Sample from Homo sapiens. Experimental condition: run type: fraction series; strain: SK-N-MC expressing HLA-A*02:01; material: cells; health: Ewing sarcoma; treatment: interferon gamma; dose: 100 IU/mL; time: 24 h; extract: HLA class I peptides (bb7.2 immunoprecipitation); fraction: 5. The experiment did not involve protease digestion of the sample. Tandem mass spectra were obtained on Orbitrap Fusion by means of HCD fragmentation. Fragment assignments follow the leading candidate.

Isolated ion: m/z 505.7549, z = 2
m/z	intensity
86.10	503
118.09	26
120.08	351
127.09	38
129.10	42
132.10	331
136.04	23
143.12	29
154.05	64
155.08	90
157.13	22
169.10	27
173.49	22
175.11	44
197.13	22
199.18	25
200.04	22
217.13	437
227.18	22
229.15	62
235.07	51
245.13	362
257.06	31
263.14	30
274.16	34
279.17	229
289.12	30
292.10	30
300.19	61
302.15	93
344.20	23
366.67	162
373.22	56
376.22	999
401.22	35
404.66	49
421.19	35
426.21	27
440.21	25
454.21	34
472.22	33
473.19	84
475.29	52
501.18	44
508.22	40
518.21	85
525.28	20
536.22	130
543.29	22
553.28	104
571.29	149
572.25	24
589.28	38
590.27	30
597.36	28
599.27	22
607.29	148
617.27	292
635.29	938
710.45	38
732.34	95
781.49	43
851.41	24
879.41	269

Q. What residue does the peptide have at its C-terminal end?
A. Leucine or isoleucine [L/I].

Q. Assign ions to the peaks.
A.
132.10: y1 +I
279.17: y2 +F
376.22: y3 +P
475.29: y4 +V
235.07: b2 +SM[Oxidation]
292.10: b3 +G
536.22: b5 +PF
635.29: b6 +V
732.34: b7 +P
879.41: b8 +F
472.22: b5-CH4SO
518.21: b5-H2O
571.29: b6-CH4SO
617.27: b6-H2O
508.22: a5
607.29: a6
851.41: a8
127.09: int. GP-CO
155.08: int. GP
197.13: int. VP
217.13: int. PF-CO
245.13: int. PF
302.15: int. GPF
344.20: int. PFV
401.22: int. GPFV
86.10: immonium L/I
120.08: immonium F

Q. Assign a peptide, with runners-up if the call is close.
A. SM[Oxidation]GPFVPFI, probability 99%

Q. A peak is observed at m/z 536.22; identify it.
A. At m/z 536.22: b5, corresponding to the first 5 residues (SMGPF), charge 1+.

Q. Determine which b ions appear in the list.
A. b2, b3, b5, b6, b7 and b8.

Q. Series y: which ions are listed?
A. y1, y2, y3 and y4.